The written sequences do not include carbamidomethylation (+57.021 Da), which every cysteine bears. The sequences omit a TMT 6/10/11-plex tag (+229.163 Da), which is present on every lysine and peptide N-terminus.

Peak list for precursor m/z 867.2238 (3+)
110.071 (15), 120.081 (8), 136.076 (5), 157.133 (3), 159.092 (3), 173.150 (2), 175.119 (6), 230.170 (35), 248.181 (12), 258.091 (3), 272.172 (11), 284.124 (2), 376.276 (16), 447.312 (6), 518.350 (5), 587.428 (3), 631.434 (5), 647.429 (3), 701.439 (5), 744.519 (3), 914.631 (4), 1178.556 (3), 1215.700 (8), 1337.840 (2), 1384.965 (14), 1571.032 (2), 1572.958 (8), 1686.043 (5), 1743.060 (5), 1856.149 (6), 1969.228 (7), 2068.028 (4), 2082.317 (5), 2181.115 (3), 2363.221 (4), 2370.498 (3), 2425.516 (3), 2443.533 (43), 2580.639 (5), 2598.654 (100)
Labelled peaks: 376.28 -> y1; 447.31 -> y2; 518.35 -> y3; 631.43 -> y4; 744.52 -> y5; 914.63 -> y7; 1384.97 -> y9; 1571.03 -> y11; 587.43 -> b1; 1215.70 -> b7; 1572.96 -> b8; 1686.04 -> b9; 1743.06 -> b10; 1856.15 -> b11; 1969.23 -> b12; 2082.32 -> b13; 230.17 -> tag ion
Candidate: KLEAEADKIGLLLAAK (confident)
Mods: only the fixed ones
Intensity explained: 36%
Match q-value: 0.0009
Source protein: Metalloendopeptidase OMA1, mitochondrial (OMA1, Q96E52)
Residues: 390-405
Taxon: Homo sapiens

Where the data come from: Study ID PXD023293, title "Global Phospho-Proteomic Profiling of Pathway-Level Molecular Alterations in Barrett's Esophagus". The origin of the sample is Homo sapiens. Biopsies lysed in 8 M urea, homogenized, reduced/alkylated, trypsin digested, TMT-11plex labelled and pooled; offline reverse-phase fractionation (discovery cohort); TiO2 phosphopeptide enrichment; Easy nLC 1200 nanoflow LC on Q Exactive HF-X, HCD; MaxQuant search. The sample: material: esophageal biopsy; multiplexed: Barrett's esophagus, paired adjacent normal and non-Barrett's control biopsies. Digestion was done with trypsin. The peptides were measured on Q Exactive HF-X. These are deconvoluted peaks, so an ion of higher charge, the precursor included, can appear at its 1+ m/z.